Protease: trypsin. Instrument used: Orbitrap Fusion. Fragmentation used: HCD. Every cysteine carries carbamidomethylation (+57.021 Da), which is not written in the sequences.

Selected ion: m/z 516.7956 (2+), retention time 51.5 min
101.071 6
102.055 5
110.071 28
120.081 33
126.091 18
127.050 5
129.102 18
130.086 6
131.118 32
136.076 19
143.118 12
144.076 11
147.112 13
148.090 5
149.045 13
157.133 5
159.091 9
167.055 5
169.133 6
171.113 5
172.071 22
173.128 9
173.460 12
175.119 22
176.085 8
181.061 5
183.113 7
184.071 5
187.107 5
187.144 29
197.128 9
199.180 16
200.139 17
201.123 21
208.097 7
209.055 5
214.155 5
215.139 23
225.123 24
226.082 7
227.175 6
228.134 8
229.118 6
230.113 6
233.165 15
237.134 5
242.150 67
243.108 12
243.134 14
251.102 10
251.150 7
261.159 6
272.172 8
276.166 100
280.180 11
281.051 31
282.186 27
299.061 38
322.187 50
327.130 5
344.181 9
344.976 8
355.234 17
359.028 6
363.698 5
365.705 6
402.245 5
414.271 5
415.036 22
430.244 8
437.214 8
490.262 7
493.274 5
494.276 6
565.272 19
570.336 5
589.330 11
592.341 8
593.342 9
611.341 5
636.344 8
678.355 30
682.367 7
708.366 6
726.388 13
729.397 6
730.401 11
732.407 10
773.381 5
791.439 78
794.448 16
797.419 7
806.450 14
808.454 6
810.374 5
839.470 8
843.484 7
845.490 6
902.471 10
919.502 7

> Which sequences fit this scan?
1. LQLLQDFR 99%

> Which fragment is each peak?
y6 (791.439), b2 (242.150), y2 (322.187), imm F (120.081), y5 (678.355), b2-NH3 (225.123), y1 (175.119), y4 (565.272), b3 (355.234), y7-NH3 (902.471), y3 (437.214), y7 (919.502), imm Q (101.071), a2 (214.155)